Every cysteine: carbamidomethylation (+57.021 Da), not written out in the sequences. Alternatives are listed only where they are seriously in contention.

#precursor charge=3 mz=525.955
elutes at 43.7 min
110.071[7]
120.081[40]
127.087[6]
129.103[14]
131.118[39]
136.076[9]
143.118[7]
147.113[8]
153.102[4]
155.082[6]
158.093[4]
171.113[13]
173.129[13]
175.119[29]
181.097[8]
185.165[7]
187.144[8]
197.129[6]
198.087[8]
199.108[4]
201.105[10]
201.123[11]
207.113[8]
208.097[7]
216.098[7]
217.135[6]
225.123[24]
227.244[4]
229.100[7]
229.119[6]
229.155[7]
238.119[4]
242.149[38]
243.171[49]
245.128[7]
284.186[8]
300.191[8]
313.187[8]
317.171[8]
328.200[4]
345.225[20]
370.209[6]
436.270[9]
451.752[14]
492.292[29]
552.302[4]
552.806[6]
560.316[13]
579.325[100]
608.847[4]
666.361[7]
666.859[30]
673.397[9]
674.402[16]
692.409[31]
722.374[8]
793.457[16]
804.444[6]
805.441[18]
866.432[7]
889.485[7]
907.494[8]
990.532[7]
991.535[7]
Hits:
#1 LQAGPTTNTLSFGLR	99%
Mods: none; Share of listed intensity explained: 57%; Bond coverage: 10 of 14; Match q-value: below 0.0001; Protein: Outer membrane protein beta-barrel domain-containing protein (MXAN_6366, Q1CYN3); Residues: 72-86; Protein's organism: Myxococcus xanthus; Order not fixed by the main ion series: L1-Q2, P5-T7, G13-L14
Annotated peaks:
Imm-F 120.081
int GP-CO 127.087
int GL-CO 143.118
int GP 155.082
y(1)-NH3 158.093
int GL 171.113
int LS-CO 173.129
y(1) 175.119
int PT-H2O 181.097
int TN-H2O 198.087
int PT 199.108
int LS 201.123
int TN 216.098
b(2)-NH3 225.123
b(2) 242.149
b(3) 313.187
y(3)-NH3 328.200
y(3) 345.225
b(4) 370.209
y(4) 492.292
y(5) 579.325
y(6)-H2O 674.402
y(6) 692.409
y(7) 793.457
b(9)-H2O 866.432
y(8)-H2O 889.485
y(8) 907.494
y(9)-H2O 990.532
y(9)-H2O isotope 991.535

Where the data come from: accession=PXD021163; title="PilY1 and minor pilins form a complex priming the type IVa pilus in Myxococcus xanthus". Sample species: Myxococcus xanthus DK 1622. Experimental condition: strain: DK1622 derivative. The peptides result from digestion with trypsin. The instrument was Q Exactive.